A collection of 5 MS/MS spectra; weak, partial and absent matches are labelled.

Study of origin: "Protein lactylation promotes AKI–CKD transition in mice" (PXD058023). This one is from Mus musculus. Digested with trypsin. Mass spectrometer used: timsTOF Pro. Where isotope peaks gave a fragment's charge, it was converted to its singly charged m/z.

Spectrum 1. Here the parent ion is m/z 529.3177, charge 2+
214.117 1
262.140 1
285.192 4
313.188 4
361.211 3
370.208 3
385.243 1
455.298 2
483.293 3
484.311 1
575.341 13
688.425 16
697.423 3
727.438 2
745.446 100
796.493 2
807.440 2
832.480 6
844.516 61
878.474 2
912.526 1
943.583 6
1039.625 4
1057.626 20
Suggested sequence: GGVVGIK(hib)VDK, probable
Labelled peaks:
m/z 262.140: y2
m/z 361.211: y3
m/z 575.341: y4
m/z 688.425: y5
m/z 745.446: y6
m/z 844.516: y7
m/z 943.583: y8
m/z 214.117: b3
m/z 313.188: b4
m/z 370.208: b5
m/z 483.293: b6
m/z 697.423: b7
m/z 796.493: b8
m/z 727.438: y6-18
m/z 285.192: a4
m/z 455.298: a6
m/z 1057.626: precursor
m/z 385.243: int. GIK(hib)
m/z 484.311: int. VGIK(hib)

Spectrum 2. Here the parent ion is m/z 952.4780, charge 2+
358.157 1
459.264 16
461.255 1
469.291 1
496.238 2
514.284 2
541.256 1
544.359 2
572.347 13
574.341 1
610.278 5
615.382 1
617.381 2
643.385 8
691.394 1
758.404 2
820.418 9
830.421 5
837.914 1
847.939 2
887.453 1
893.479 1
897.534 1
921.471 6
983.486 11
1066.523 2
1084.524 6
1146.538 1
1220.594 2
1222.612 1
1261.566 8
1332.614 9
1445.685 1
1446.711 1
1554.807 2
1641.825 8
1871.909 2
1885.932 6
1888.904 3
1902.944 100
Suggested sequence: M(ox)IK(but)LADYYPINSDFK, probable
Labelled peaks:
m/z 496.238: y4
m/z 610.278: y5
m/z 820.418: y7
m/z 983.486: y8
m/z 1146.538: y9
m/z 1261.566: y10
m/z 1332.614: y11
m/z 1445.685: y12
m/z 459.264: b3
m/z 572.347: b4
m/z 643.385: b5
m/z 758.404: b6
m/z 921.471: b7
m/z 1084.524: b8
m/z 1066.523: b8-18
m/z 893.479: a7

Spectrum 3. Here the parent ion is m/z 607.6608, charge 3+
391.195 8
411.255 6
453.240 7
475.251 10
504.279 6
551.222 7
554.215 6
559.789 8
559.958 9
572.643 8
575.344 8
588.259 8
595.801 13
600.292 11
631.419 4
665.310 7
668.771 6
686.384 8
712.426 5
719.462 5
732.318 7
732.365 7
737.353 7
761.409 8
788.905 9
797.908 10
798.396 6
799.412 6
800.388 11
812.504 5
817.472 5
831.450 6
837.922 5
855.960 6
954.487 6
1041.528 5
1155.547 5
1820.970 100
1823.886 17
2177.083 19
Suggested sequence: ILDKLEDYQQK(hib)VDK, outside chance / ILDKLEDYQQKVDK(hib), outside chance
Too few site-determining ions to place the modification firmly.
Labelled peaks for the first candidate:
m/z 575.344: y4
m/z 831.450: y6
m/z 797.908: y12^2
m/z 712.426: b6
m/z 559.789: b9^2
m/z 837.922: b13^2
m/z 686.384: y5-17
m/z 788.905: y12-18^2
m/z 1820.970: precursor

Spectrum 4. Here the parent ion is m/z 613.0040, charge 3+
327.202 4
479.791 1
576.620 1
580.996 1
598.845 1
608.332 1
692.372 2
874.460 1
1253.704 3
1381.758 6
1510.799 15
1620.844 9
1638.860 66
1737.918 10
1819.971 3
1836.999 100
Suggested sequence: VVQEQGTHPKFQK(hib)PK, uncertain / VVQEQGTHPK(hib)FQKPK, uncertain
Too few site-determining ions to place the modification firmly.
Labelled peaks for the first candidate:
m/z 479.791: y7^2
m/z 598.845: y9^2
m/z 1253.704: y10
m/z 1381.758: y11
m/z 1510.799: y12
m/z 1638.860: y13
m/z 1737.918: y14
m/z 327.202: b3
m/z 1620.844: y13-18
m/z 1836.999: precursor

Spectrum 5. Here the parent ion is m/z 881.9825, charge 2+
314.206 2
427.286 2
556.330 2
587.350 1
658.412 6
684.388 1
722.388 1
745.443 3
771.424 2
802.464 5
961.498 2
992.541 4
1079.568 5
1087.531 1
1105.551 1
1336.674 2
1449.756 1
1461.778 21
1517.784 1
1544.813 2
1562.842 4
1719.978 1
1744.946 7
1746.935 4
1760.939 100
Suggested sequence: WLPQNDLLGHPK(hib)TR isolated at M+2, uncertain / ISINNFLDQLSLVMR, outside chance
More than one peptide fits the precursor and some of the fragments.
Labelled peaks for the first candidate:
m/z 587.350: y4
m/z 1461.778: y12
m/z 722.388: y12-18^2
m/z 1760.939: precursor